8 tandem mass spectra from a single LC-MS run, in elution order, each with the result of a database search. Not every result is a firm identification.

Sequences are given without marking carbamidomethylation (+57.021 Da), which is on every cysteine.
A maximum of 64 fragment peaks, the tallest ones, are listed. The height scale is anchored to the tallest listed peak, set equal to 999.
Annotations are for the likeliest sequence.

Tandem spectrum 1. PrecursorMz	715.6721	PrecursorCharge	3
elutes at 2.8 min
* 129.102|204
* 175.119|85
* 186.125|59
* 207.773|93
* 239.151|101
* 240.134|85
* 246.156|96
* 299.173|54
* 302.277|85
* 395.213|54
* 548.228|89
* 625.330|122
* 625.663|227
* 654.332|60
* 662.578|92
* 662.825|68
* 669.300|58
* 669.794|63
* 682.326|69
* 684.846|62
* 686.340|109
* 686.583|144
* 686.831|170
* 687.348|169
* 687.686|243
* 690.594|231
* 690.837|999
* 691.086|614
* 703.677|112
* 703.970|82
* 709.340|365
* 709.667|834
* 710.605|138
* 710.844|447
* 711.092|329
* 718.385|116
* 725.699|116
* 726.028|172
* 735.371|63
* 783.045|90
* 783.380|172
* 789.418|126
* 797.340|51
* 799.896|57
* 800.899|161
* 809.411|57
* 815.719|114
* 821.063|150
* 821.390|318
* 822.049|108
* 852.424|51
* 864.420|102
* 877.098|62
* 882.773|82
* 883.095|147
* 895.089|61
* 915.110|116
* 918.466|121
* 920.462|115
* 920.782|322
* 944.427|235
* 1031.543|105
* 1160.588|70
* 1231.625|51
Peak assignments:
* 175.119 = y1
* 246.156 = y2
* 718.385 = y6
* 789.418 = y7
* 395.213 = y7(2+)
* 918.466 = y8
* 1031.543 = y9
* 1160.588 = y10
* 1231.625 = y11
* 684.846 = y12(2+)
* 735.371 = y13(2+)
* 799.896 = y14(2+)
* 864.420 = y15(2+)
* 944.427 = y16(2+)
* 239.151 = b2-H2O
* 240.134 = b2-NH3
* 548.228 = b9-H2O(2+)
* 669.300 = b11-H2O(2+)
* 669.794 = b11-NH3(2+)
* 709.340 = prec-H2O(3+)
* 709.667 = prec-NH3(3+)
Top hit: QKCEETHAELEASQKEAR via the M+1 peak - 0.99
Molecular formula: C86H142N28O34S | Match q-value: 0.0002 | Precursor neutral mass: 2143.994 Da (M+1 peak)

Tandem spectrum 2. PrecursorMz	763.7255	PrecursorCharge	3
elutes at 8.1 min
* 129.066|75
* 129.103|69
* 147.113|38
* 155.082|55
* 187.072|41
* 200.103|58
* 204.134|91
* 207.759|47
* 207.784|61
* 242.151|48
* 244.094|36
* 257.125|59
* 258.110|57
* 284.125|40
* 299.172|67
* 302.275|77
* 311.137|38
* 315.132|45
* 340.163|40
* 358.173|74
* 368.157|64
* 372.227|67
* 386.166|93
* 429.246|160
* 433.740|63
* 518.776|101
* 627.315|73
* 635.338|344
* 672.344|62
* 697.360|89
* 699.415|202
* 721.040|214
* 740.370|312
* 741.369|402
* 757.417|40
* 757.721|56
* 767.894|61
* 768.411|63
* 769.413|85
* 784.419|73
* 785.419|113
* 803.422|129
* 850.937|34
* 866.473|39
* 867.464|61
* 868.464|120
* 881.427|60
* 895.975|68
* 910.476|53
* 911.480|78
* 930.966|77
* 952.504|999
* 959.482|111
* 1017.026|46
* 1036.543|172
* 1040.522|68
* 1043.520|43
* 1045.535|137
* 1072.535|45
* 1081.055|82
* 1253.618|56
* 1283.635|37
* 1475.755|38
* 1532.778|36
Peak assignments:
* 147.113 = y1
* 204.134 = y2
* 372.227 = y4
* 429.246 = y5
* 866.473 = y10
* 433.740 = y10(2+)
* 1036.543 = y12
* 518.776 = y12(2+)
* 803.422 = y18(2+)
* 867.464 = y19(2+)
* 895.975 = y20(2+)
* 952.504 = y21(2+)
* 1017.026 = y22(2+)
* 1045.535 = y23(2+)
* 697.360 = y23(3+)
* 1081.055 = y24(2+)
* 721.040 = y24(3+)
* 129.066 = b2
* 200.103 = b3
* 257.125 = b4
* 386.166 = b5
* 1253.618 = b14
* 627.315 = b14(2+)
* 881.427 = b20(2+)
* 930.966 = b21(2+)
* 959.482 = b22(2+)
* 1043.520 = b24(2+)
* 129.103 = y1-H2O
* 1072.535 = y24-NH3(2+)
* 368.157 = b5-H2O
* 358.173 = a5
* 757.721 = prec-H2O(3+)
* 155.082 = int(GP)
* 187.072 = int(GE)
* 258.110 = int(AGE)
* 299.172 = int(P[Oxidation]GK)
Top hit: GAAGEP[Oxidation]GKAGERGVP[Oxidation]GPP[Oxidation]GAVGPAGK - 0.75
Precursor neutral mass: 2288.155 Da

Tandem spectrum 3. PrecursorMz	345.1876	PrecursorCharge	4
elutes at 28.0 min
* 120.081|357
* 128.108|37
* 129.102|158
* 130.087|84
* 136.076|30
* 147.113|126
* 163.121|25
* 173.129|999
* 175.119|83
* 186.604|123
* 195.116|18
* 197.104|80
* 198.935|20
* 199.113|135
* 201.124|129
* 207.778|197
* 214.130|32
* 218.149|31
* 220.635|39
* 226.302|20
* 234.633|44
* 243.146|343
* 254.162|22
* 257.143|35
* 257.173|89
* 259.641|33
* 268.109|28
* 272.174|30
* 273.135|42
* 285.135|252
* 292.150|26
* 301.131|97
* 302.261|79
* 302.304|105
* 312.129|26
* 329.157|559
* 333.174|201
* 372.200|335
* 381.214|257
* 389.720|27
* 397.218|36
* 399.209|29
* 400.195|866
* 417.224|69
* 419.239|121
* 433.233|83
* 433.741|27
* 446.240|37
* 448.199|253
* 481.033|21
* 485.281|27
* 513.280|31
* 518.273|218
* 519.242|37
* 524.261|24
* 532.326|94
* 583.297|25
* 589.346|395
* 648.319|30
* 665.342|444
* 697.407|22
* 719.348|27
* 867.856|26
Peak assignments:
* 147.113 = y1
* 218.149 = y2
* 381.214 = y3
* 518.273 = y4
* 259.641 = y4(2+)
* 665.342 = y5
* 333.174 = y5(2+)
* 389.720 = y6(2+)
* 433.233 = y7(2+)
* 214.130 = b2
* 329.157 = b3
* 400.195 = b4
* 513.280 = b5
* 257.143 = b5(2+)
* 129.102 = y1-H2O
* 130.087 = y1-NH3
* 201.124 = y2-NH3
* 648.319 = y5-NH3
* 197.104 = b2-NH3
* 312.129 = b3-NH3
* 372.200 = a4
* 485.281 = a5
* 273.135 = int(HY-CO)
* 285.135 = int(FH)
* 301.131 = int(HY)
* 448.199 = int(FHY)
* 120.081 = imm. F
* 136.076 = imm. Y
Top hit: GRDAISIFHYAK - 0.99
Molecular formula: C63H96N18O17 | Precursor mass error: +0.9 ppm | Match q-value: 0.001 | Precursor neutral mass: 1376.721 Da

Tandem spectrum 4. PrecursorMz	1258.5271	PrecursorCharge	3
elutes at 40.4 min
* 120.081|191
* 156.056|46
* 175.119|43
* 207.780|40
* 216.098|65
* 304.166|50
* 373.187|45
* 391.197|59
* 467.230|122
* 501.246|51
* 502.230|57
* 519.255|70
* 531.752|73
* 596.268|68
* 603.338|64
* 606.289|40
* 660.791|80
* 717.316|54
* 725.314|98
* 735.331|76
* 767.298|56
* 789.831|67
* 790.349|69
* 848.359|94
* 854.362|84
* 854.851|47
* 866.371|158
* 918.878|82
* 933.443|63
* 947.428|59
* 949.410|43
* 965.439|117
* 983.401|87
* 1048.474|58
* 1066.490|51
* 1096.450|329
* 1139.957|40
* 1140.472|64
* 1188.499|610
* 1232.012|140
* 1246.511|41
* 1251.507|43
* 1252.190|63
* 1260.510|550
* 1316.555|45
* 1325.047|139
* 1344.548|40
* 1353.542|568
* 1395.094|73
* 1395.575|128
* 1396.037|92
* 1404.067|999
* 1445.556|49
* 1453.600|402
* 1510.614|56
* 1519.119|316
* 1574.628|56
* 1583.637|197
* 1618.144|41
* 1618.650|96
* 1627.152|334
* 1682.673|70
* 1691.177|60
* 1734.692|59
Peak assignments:
* 175.119 = y1
* 603.338 = y6
* 933.443 = y10
* 467.230 = y10(2+)
* 531.752 = y11(2+)
* 596.268 = y12(2+)
* 660.791 = y13(2+)
* 725.314 = y14(2+)
* 789.831 = y15(2+)
* 854.362 = y16(2+)
* 918.878 = y17(2+)
* 983.401 = y18(2+)
* 1096.450 = y20(2+)
* 1139.957 = y21(2+)
* 1188.499 = y22(2+)
* 1232.012 = y23(2+)
* 1260.510 = y24(2+)
* 1325.047 = y25(2+)
* 1353.542 = y26(2+)
* 1404.067 = y27(2+)
* 1453.600 = y28(2+)
* 1519.119 = y29(2+)
* 1583.637 = y30(2+)
* 1627.152 = y31(2+)
* 1691.177 = y32(2+)
* 1734.692 = y33(2+)
* 304.166 = b3
* 391.197 = b4
* 519.255 = b5
* 606.289 = b6
* 735.331 = b7
* 866.371 = b8
* 965.439 = b9
* 1066.490 = b10
* 1251.507 = y24-H2O(2+)
* 1344.548 = y26-H2O(2+)
* 1395.094 = y27-H2O(2+)
* 1395.575 = y27-NH3(2+)
* 1510.614 = y29-NH3(2+)
* 1574.628 = y30-H2O(2+)
* 1618.144 = y31-H2O(2+)
* 1618.650 = y31-NH3(2+)
* 1682.673 = y32-NH3(2+)
* 373.187 = b4-H2O
* 501.246 = b5-H2O
* 502.230 = b5-NH3
* 717.316 = b7-H2O
* 848.359 = b8-H2O
* 947.428 = b9-H2O
* 1048.474 = b10-H2O
* 1252.190 = prec-NH3(3+)
* 216.098 = int(SQ)
* 120.081 = imm. F
Top hit: VGFSQSEMVTGEGSPSPEEEEEEEEEGSGEGASGRR via the M+2 peak - 0.98
Molecular formula: C150H231N43O69S | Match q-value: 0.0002 | Precursor neutral mass: 3772.559 Da (M+2 peak)

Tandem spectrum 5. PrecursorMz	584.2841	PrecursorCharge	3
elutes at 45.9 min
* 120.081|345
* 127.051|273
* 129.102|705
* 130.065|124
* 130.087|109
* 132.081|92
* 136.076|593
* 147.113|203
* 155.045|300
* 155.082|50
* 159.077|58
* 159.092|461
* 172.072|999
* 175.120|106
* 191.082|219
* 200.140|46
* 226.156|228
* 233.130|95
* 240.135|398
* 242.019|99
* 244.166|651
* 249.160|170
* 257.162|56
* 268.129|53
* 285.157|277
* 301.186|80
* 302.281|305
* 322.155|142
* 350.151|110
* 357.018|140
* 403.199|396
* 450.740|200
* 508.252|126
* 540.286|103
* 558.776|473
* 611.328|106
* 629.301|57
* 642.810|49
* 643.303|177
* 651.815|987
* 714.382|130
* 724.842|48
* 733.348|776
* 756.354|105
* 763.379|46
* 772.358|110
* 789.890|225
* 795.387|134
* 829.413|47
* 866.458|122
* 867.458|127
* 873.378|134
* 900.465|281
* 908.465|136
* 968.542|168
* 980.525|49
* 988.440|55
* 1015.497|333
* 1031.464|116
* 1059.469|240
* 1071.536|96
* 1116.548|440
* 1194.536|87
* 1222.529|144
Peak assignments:
* 147.113 = y1
* 244.166 = y2
* 900.465 = y7
* 450.740 = y7(2+)
* 1015.497 = y8
* 508.252 = y8(2+)
* 1116.548 = y9
* 558.776 = y9(2+)
* 651.815 = y10(2+)
* 733.348 = y11(2+)
* 789.890 = y12(2+)
* 172.072 = b2
* 285.157 = b3
* 129.102 = y1-H2O
* 130.087 = y1-NH3
* 226.156 = y2-H2O
* 642.810 = y10-H2O(2+)
* 643.303 = y10-NH3(2+)
* 724.842 = y11-NH3(2+)
* 155.045 = b2-NH3
* 268.129 = b3-NH3
* 257.162 = a3
* 322.155 = int(YW-CO)
* 350.151 = int(YW)
* 136.076 = imm. Y
* 159.092 = imm. W
Top hit: GNLYWTDWNREAPK via the M+1 peak - 0.99
Molecular formula: C80H112N22O23 | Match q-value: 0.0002 | Precursor neutral mass: 1749.830 Da (M+1 peak)

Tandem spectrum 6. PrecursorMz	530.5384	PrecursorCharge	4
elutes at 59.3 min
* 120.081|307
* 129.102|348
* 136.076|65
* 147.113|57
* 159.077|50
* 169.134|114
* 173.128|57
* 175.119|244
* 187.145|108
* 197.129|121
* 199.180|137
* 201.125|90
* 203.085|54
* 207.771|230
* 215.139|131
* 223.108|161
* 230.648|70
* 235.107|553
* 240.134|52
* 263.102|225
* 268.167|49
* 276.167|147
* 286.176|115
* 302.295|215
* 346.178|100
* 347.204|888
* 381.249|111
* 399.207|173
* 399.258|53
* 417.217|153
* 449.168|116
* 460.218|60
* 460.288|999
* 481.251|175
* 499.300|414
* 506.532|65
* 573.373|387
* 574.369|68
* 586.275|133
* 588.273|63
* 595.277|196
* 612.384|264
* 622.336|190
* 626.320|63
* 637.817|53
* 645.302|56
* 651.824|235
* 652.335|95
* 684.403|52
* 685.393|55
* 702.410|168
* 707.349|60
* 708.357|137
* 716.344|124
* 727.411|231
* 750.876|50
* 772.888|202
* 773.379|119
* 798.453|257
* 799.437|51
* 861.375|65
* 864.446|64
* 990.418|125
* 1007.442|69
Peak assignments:
* 175.119 = y1
* 276.167 = y2
* 347.204 = y3
* 460.288 = y4
* 230.648 = y4(2+)
* 573.373 = y5
* 702.410 = y6
* 460.218 = b4
* 588.273 = b6
* 645.302 = b7
* 861.375 = b9
* 990.418 = b10
* 595.277 = b12(2+)
* 651.824 = b13(2+)
* 708.357 = b14(2+)
* 772.888 = b15(2+)
* 684.403 = y6-H2O
* 685.393 = y6-NH3
* 586.275 = b12-H2O(2+)
* 159.077 = int(GT)
* 203.085 = int(AM)
* 268.167 = int(LAT-H2O)
* 286.176 = int(LAT)
* 399.258 = int(ILAT)
Top hit: KAMEGAGTDEKALIEILATR via the M+2 peak - 0.99
Molecular formula: C90H157N25O31S | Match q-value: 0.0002 | Precursor neutral mass: 2118.124 Da (M+2 peak)

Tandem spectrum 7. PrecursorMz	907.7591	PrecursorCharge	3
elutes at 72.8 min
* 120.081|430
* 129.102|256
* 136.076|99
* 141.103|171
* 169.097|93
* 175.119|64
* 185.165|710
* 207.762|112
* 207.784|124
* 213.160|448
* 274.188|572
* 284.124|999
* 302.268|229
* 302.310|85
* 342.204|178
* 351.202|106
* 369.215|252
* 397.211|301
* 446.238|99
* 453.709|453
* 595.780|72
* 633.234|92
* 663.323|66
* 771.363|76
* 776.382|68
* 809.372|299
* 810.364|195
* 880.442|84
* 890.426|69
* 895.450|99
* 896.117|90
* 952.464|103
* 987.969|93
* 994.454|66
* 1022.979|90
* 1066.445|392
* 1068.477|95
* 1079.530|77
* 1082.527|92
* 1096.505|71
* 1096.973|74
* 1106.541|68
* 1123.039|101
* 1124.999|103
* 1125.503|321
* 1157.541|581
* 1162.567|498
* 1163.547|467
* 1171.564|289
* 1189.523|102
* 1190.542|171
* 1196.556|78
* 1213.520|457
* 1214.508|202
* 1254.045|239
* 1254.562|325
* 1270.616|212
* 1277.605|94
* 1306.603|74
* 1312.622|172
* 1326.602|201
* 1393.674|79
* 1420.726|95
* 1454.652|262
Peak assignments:
* 175.119 = y1
* 274.188 = y2
* 809.372 = y6
* 453.709 = y7(2+)
* 1066.445 = y8
* 1213.520 = y9
* 1326.602 = y10
* 1454.652 = y12
* 994.454 = y16(2+)
* 1096.505 = y18(2+)
* 1124.999 = y19(2+)
* 1189.523 = y20(2+)
* 1254.045 = y21(2+)
* 213.160 = b2
* 342.204 = b3
* 1393.674 = b13
* 185.165 = a2
* 633.234 = int(PPCYD)
* 120.081 = imm. F
* 136.076 = imm. Y
* 1125.503 = y19(2+) 13C
Top hit: VLEEGGFFEEKGAIFCPPCYDVR via the M+2 peak - 0.99
Molecular formula: C123H179N29O37S2 | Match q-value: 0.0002 | Precursor neutral mass: 2720.255 Da (M+2 peak)

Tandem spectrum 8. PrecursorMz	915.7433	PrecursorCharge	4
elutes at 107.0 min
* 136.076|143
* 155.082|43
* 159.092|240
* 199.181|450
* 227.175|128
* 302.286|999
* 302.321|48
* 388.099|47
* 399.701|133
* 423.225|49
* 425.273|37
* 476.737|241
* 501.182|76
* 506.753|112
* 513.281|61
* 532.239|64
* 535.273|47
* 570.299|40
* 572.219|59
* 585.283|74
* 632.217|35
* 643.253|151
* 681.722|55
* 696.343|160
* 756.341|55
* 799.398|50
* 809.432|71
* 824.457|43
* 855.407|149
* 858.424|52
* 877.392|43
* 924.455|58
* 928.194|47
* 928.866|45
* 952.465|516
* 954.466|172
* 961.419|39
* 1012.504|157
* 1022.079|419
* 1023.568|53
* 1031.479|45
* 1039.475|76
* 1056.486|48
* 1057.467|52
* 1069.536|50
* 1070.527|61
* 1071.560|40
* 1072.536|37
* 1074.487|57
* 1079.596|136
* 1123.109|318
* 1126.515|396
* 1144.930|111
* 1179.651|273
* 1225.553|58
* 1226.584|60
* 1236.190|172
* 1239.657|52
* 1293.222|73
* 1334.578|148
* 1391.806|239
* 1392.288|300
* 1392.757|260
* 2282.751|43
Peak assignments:
* 423.225 = y3
* 1022.079 = y17(2+)
* 681.722 = y17(3+)
* 1079.596 = y18(2+)
* 1123.109 = y19(2+)
* 1179.651 = y20(2+)
* 1236.190 = y21(2+)
* 824.457 = y21(3+)
* 928.194 = y24(3+)
* 227.175 = b2
* 1074.487 = b11
* 1056.486 = b11-H2O
* 199.181 = a2
* 425.273 = int(PTLL)
* 513.281 = int(IQDR)
Top hit: LISGDSSSEPTLLLSDPTLVDKIQDRLDILFEK via the M+2 peak - 0.90
Molecular formula: C162H269N39O56 | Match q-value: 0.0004 | Precursor neutral mass: 3658.944 Da (M+2 peak)

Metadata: The sample derives from Homo sapiens. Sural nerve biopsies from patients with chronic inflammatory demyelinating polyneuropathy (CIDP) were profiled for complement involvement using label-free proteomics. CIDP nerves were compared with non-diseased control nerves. Sample details: material: sural nerve. Protease for the digest: trypsin. Acquisition details: instrument Q Exactive HF, fragmentation HCD.